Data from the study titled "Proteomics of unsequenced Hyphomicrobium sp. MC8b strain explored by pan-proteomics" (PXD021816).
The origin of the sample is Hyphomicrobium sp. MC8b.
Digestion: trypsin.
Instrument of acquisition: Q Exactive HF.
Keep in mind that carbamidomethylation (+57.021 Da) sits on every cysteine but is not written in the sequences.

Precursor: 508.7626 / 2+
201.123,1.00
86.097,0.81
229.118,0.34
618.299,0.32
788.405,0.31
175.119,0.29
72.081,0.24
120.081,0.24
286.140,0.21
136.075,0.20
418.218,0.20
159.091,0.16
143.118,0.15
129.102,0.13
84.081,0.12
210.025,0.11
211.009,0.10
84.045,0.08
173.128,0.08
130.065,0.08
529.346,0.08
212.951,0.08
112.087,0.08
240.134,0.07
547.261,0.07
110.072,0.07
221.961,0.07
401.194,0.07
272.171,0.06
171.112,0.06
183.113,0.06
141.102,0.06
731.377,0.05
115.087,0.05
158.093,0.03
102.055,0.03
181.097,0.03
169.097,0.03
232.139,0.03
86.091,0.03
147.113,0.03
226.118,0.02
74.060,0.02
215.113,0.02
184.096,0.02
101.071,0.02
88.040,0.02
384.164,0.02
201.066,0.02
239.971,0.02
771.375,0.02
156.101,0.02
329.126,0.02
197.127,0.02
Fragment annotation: no assignments
Candidates: unassigned
Observed mass: 1015.511 Da